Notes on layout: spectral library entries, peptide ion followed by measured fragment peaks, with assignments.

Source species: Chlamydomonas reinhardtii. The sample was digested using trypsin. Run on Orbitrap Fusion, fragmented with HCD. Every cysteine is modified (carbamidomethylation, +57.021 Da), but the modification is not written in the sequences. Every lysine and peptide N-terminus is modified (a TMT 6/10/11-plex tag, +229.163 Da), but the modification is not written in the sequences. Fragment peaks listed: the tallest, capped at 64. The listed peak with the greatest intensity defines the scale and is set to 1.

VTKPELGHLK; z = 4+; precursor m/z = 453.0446
592.377 = 1.00 = b7^2+
489.360 = 0.67 = y2
376.276 = 0.56 = y1
110.071 = 0.49 = Imm-H
507.325 = 0.46 = b5^2+
563.866 = 0.23 = b6^2+
230.170 = 0.17 = tag ion
313.713 = 0.16 = y3^2+
394.275 = 0.14 = b3^2+
552.351 = 0.14
431.607 = 0.12
660.904 = 0.10 = b8^2+
646.909 = 0.08
591.877 = 0.08
683.442 = 0.07 = y4
493.328 = 0.07
549.868 = 0.07
551.348 = 0.06
570.379 = 0.06
448.542 = 0.06 = precursor-18^4+
440.940 = 0.05 = b8^3+
578.381 = 0.05
173.481 = 0.05
626.422 = 0.05 = y3
576.319 = 0.05
689.403 = 0.05
532.369 = 0.04
243.114 = 0.04
342.222 = 0.04 = y4^2+
167.093 = 0.04 = int GH-28
506.825 = 0.04
1029.628 = 0.04
435.334 = 0.04
511.811 = 0.04 = y7^2+
448.793 = 0.04 = precursor-17^4+
488.356 = 0.04
195.087 = 0.03 = int GH
494.318 = 0.03 = y9^3+
324.706 = 0.03
1026.612 = 0.03
856.512 = 0.03
475.343 = 0.03
484.636 = 0.03
173.462 = 0.03
329.238 = 0.03 = b1
227.102 = 0.02 = int PE
712.354 = 0.02
398.766 = 0.02 = y5^2+
547.310 = 0.02
380.277 = 0.02
563.368 = 0.02
685.408 = 0.02 = int TKPE
565.320 = 0.02
1028.625 = 0.02
251.150 = 0.02 = int HL
1022.625 = 0.02 = y7
120.080 = 0.02
687.385 = 0.02
459.315 = 0.02 = int TK
592.264 = 0.02
572.383 = 0.02
375.273 = 0.02
386.260 = 0.02
855.512 = 0.02
Estimated confidence: 99%

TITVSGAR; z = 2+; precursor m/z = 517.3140
876.495 = 1.00
879.505 = 0.74
878.508 = 0.47
175.119 = 0.39 = y1
508.310 = 0.37 = precursor-18^2+
788.475 = 0.29 = b6
230.171 = 0.28 = tag ion
495.302 = 0.27
545.351 = 0.26 = b3
644.421 = 0.25 = b4
703.412 = 0.24 = y7
859.509 = 0.23 = b7
804.460 = 0.22
731.454 = 0.19 = b5
331.218 = 0.17 = b1
590.324 = 0.17 = y6
158.093 = 0.15 = y1-17
444.304 = 0.13 = b2
373.183 = 0.11 = y4-17
286.151 = 0.11 = y3-17
770.461 = 0.08 = b6-18
229.130 = 0.07 = y2-17
858.484 = 0.07
376.277 = 0.07
832.481 = 0.06
831.519 = 0.06 = a7
626.408 = 0.06 = b4-18
489.280 = 0.06 = y5
303.223 = 0.06 = a1
861.480 = 0.05
112.087 = 0.05 = Imm-R-17
527.340 = 0.05 = b3-18
357.224 = 0.04
616.430 = 0.04
502.312 = 0.04
390.209 = 0.04 = y4
385.733 = 0.04
494.799 = 0.04
176.160 = 0.04
303.178 = 0.04 = y3
173.150 = 0.03
835.480 = 0.03
416.306 = 0.03 = a2
875.495 = 0.03
486.304 = 0.03
287.192 = 0.03
115.087 = 0.03
600.392 = 0.03
188.160 = 0.03
116.071 = 0.03
248.181 = 0.03
246.157 = 0.03 = y2
787.467 = 0.03
834.492 = 0.03
589.390 = 0.03
507.806 = 0.03
216.099 = 0.03 = int SGA
445.314 = 0.02
313.710 = 0.02
713.447 = 0.02 = b5-18
786.452 = 0.02
355.174 = 0.02
501.327 = 0.02
840.460 = 0.02
Estimated confidence: 99%

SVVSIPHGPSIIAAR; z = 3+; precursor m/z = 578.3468
784.470 = 1.00 = y8
715.457 = 0.75 = b5
602.373 = 0.75 = b4
727.448 = 0.47 = y7
697.447 = 0.26 = b5-18
921.529 = 0.26 = y9
584.362 = 0.24 = b4-18
466.260 = 0.23
1018.582 = 0.22 = y10
235.119 = 0.20 = int PH
611.281 = 0.16
509.794 = 0.16 = y10^2+
461.268 = 0.16 = y9^2+
545.314 = 0.15
687.463 = 0.14 = a5
515.341 = 0.14 = b3
475.288 = 0.12 = b7^2+
207.124 = 0.12 = int PH-28
500.789 = 0.09 = y10-18^2+
175.119 = 0.08 = y1
503.799 = 0.08 = b8^2+
416.271 = 0.07 = b2
230.171 = 0.06 = tag ion
630.396 = 0.05 = y6
430.278 = 0.05 = y4
572.350 = 0.05 = precursor-18^3+
292.141 = 0.05 = int PHG
166.061 = 0.05
110.072 = 0.05 = Imm-H
317.198 = 0.04
361.196 = 0.04
794.482 = 0.04
669.452 = 0.04
543.365 = 0.03 = y5
349.226 = 0.03
767.450 = 0.03 = y8-17
714.456 = 0.03
601.369 = 0.03
301.690 = 0.03
708.928 = 0.03 = b12^2+
376.276 = 0.03
643.382 = 0.03 = b11-18^2+
574.377 = 0.03 = a4
638.388 = 0.02
744.445 = 0.02 = b13^2+
652.385 = 0.02 = b11^2+
489.363 = 0.02
292.684 = 0.02
689.404 = 0.02
195.088 = 0.02 = int HG
766.462 = 0.02 = y8-18
406.759 = 0.02
595.842 = 0.02 = b10^2+
949.566 = 0.02 = b7
364.125 = 0.02
364.226 = 0.02 = y7^2+
489.801 = 0.02
735.433 = 0.02 = b13-18^2+
492.270 = 0.02
685.443 = 0.02
586.835 = 0.02 = b10-18^2+
812.510 = 0.02 = b6
388.277 = 0.02 = a2
248.182 = 0.02
Estimated confidence: 99%

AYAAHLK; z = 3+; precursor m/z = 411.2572
606.346 = 1.00 = b4
110.071 = 0.97 = Imm-H
489.361 = 0.92 = y2
535.309 = 0.81 = b3
376.276 = 0.67 = y1
464.271 = 0.33 = b2
230.171 = 0.19 = tag ion
313.713 = 0.16 = y3^2+
578.352 = 0.15 = a4
301.208 = 0.13 = b1
507.314 = 0.11 = a3
626.421 = 0.11 = y3
372.206 = 0.08 = b5^2+
436.276 = 0.06 = a2
223.156 = 0.06 = int HL-28
358.208 = 0.05
534.312 = 0.04
251.150 = 0.04 = int HL
743.406 = 0.04 = b5
605.344 = 0.04
537.819 = 0.03
273.213 = 0.03 = a1
488.359 = 0.03
209.104 = 0.03 = int AH
715.412 = 0.03 = a5
697.456 = 0.03 = y4
136.076 = 0.03 = Imm-Y
332.231 = 0.03
375.273 = 0.02
219.147 = 0.02
499.346 = 0.02
469.291 = 0.02
463.275 = 0.02
359.252 = 0.02 = y1-17
350.215 = 0.02
110.079 = 0.02
181.109 = 0.02 = int AH-28
110.085 = 0.01
386.259 = 0.01
349.236 = 0.01 = y4^2+
331.254 = 0.01
437.755 = 0.01
248.180 = 0.01
192.077 = 0.01
562.323 = 0.01
166.061 = 0.01
334.244 = 0.01
552.337 = 0.01
Estimated confidence: 98%

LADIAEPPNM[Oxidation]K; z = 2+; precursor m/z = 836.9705
804.974 = 1.00 = precursor-64^2+
767.463 = 0.41 = y5-64
842.484 = 0.40 = b6
529.319 = 0.29 = b3
831.462 = 0.22 = y5
230.171 = 0.14 = tag ion
713.441 = 0.13 = b5
642.404 = 0.11 = b4
804.477 = 0.08
343.254 = 0.07 = b1
1080.625 = 0.07 = y8-64
814.489 = 0.07 = a6
967.540 = 0.06 = y7-64
1451.811 = 0.06
714.408 = 0.05
414.293 = 0.05 = b2
670.410 = 0.05 = y4-64
796.465 = 0.05
376.276 = 0.05 = y1
315.260 = 0.04 = a1
1266.697 = 0.04 = y10-64
896.508 = 0.04 = y6-64
829.461 = 0.04
1031.549 = 0.04 = y7
790.493 = 0.03
795.966 = 0.03
882.496 = 0.03
939.545 = 0.03 = b7
1195.656 = 0.03 = y9-64
1144.630 = 0.03 = y8
827.968 = 0.03 = precursor-18^2+
610.332 = 0.03
769.457 = 0.03
416.235 = 0.03 = y5^2+
615.323 = 0.02
1454.824 = 0.02
960.503 = 0.02 = y6
691.417 = 0.02
674.335 = 0.02
734.410 = 0.02 = y4
805.953 = 0.02
841.481 = 0.02
301.245 = 0.02
1453.844 = 0.02
463.309 = 0.02
783.356 = 0.02
173.475 = 0.02
459.311 = 0.02 = y2-64
878.494 = 0.02
1515.825 = 0.02
614.419 = 0.02
573.355 = 0.02 = y3-64
1330.711 = 0.02
747.463 = 0.02
384.234 = 0.02 = y5-64^2+
273.212 = 0.02
1122.641 = 0.01 = a9
766.464 = 0.01
806.898 = 0.01
1150.634 = 0.01 = b9
791.484 = 0.01
1518.823 = 0.01
1516.801 = 0.01
1379.770 = 0.01
Estimated confidence: 99%

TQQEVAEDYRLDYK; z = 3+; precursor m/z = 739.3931
543.812 = 1.00 = y6^2+
1130.556 = 0.49 = b8
1030.023 = 0.43
539.340 = 0.22 = y2
839.422 = 0.18 = b12^2+
716.378 = 0.13 = b4
815.443 = 0.11 = b5
767.453 = 0.11 = y4
230.171 = 0.11 = tag ion
733.721 = 0.11 = precursor-17^3+
654.368 = 0.08 = y3
929.488 = 0.07
994.003 = 0.07
1021.514 = 0.06
1015.531 = 0.06 = b7
725.374 = 0.06 = b10^2+
750.901 = 0.06 = y10^2+
601.327 = 0.06 = y7^2+
886.483 = 0.06 = b6
930.478 = 0.05
943.476 = 0.05 = y13^2+
587.340 = 0.05 = b3
733.391 = 0.05 = precursor-18^3+
331.218 = 0.05 = b1
376.276 = 0.05 = y1
548.284 = 0.04 = int DYRL
459.277 = 0.04 = b2
1021.015 = 0.04
929.956 = 0.04
543.311 = 0.03
934.967 = 0.03 = y13-17^2+
879.456 = 0.03 = y12^2+
724.727 = 0.03
1113.540 = 0.03 = b8-17
173.476 = 0.03
303.145 = 0.03
931.509 = 0.03
1086.621 = 0.03 = y6
701.364 = 0.02 = y9^2+
136.076 = 0.02 = Imm-Y
906.521 = 0.02 = y5-17
688.385 = 0.02 = a4
787.460 = 0.02
176.159 = 0.02
1029.516 = 0.01
724.391 = 0.01
729.357 = 0.01
934.477 = 0.01 = y13-18^2+
815.926 = 0.01
1129.561 = 0.01
1112.544 = 0.01 = b8-18
1069.598 = 0.01 = y6-17
1008.515 = 0.01
985.492 = 0.01
408.228 = 0.01
303.224 = 0.01 = a1
1293.595 = 0.01
1520.709 = 0.01
1012.505 = 0.01
358.691 = 0.01
1114.527 = 0.01
125.614 = 0.01
Estimated confidence: 99%